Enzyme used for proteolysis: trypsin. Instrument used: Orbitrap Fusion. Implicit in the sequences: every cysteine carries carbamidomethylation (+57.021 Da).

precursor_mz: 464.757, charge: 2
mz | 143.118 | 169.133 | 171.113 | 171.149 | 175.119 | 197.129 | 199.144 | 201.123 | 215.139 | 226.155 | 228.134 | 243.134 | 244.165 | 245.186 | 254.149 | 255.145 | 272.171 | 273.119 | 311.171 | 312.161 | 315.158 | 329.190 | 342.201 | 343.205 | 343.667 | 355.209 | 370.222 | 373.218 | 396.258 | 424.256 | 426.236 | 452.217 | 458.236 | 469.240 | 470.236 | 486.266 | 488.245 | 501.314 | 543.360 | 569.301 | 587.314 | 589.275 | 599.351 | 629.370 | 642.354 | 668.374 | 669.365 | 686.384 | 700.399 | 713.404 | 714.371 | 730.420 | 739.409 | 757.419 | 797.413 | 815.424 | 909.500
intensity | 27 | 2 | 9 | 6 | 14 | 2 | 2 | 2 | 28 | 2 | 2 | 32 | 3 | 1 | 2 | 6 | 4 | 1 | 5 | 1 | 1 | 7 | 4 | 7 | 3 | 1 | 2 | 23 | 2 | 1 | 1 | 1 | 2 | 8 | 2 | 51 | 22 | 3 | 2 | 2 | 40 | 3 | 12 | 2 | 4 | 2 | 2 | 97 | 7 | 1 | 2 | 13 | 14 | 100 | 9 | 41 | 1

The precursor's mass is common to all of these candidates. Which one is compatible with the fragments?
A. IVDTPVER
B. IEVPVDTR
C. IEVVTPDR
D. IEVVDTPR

Candidate D, IEVVDTPR. b and y ions matched: 2 for A, 6 for B, 7 for C and 9 for D.

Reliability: 99%
Matched peaks:
171.149  int(VV-28)
175.119  y1
199.144  int(VV)
215.139  a2
243.134  b2
255.145  y2-17
272.171  y2
342.201  b3
355.209  y3-18
373.218  y3
470.236  y4-18
488.245  y4
569.301  y5-18
587.314  y5
668.374  y6-18
686.384  y6
797.413  y7-18
815.424  y7